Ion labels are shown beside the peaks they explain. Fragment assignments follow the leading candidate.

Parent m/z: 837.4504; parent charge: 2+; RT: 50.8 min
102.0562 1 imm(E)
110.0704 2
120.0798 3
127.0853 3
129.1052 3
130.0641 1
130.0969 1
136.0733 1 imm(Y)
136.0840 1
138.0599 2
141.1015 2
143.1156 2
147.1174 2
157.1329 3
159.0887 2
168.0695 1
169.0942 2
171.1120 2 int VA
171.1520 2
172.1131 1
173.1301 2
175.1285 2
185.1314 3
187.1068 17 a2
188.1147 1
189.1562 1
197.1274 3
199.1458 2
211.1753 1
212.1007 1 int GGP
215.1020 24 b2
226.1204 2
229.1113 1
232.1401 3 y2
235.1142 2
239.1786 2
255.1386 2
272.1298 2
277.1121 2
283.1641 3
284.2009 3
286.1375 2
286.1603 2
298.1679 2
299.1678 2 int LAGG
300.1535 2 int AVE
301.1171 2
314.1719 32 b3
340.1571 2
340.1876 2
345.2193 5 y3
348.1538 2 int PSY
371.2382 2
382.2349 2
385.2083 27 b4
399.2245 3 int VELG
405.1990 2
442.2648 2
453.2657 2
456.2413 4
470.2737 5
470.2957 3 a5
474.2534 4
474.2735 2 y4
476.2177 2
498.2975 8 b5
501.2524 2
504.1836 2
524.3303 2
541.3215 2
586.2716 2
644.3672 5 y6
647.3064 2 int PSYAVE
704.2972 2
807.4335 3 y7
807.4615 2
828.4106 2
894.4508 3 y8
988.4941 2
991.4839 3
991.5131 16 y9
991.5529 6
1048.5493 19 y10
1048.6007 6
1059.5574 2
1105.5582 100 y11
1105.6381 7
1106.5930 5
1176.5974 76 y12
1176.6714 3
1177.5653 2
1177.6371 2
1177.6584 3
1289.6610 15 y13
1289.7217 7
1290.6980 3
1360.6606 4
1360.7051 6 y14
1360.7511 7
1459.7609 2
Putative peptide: DVVALAGGPSYAVELGR, 0.99
Modifications: none
Elemental formula: C74H120N20O24
Theoretical neutral mass: 1672.8784 Da
Explained intensity: 68%
Source protein: Peroxidase (A0A803PEE8)
Protein positions: 186-202
Precursor neutral mass: 1672.886 Da
Residues whose order the peaks leave open: D1-V2, A12-V13, G16-R17

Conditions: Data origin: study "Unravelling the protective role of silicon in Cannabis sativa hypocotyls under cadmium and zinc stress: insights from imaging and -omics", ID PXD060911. The sample was prepared from Cannabis sativa. Sample conditions: material: hypocotyl; treatment: cadmium + silicon. The proteins had been digested by trypsin. Spectra were acquired by CID fragmentation; the instrument was TripleTOF 6600.